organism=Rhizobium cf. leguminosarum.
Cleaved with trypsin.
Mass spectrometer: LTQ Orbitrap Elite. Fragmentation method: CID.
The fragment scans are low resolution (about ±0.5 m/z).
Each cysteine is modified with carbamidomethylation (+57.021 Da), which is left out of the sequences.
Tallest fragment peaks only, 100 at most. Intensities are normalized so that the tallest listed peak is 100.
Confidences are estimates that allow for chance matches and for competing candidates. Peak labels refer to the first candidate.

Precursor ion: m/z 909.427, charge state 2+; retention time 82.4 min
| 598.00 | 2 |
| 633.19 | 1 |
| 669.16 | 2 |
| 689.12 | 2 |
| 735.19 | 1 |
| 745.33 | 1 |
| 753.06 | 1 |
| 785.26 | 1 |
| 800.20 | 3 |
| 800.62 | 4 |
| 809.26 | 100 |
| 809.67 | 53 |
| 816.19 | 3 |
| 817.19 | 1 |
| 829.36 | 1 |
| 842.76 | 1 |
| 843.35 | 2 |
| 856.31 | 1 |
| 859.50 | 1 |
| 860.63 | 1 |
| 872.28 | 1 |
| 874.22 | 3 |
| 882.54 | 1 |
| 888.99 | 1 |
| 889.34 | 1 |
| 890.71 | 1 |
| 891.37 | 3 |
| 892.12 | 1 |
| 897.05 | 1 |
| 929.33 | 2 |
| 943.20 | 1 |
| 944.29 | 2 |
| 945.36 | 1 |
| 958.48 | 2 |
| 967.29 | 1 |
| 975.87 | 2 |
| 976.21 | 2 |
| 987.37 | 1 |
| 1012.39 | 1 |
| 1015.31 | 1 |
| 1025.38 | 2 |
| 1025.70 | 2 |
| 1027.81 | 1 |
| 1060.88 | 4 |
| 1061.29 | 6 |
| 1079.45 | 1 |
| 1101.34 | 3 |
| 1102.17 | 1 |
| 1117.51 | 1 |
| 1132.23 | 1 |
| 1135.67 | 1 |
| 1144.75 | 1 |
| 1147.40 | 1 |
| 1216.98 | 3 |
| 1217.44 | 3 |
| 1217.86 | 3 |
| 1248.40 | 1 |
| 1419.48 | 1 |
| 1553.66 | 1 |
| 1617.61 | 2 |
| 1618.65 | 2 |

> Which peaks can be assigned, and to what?
669.16 = y6; 816.19 = y7 +F; 929.33 = y8 +I; 1101.34 = y10 +GD; 1617.61 = y15; 809.26 = y15 2+; 800.20 = y15-H2O 2+; 817.19 = y7 isotope; 1102.17 = y10 isotope; 1618.65 = y15 isotope

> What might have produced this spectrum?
{"TVPTGNFGDIFAGYCAK": "99%"}

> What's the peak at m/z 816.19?
m/z 816.19: y7, the last 7 residues (FAGYCAK), charge 1+.

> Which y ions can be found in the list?
y6, y7, y8, y10 and y15.

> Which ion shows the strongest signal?
Ion y15 2+ is the peak at m/z 809.26: the last 15 residues (PTGNFGDIFAGYCAK), charge 2+.

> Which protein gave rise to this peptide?
Threonine synthase (thrC, A0A2K9YYR5, Rhizobium leguminosarum), residues 268 to 284; it is shared, with other genes numbering 23.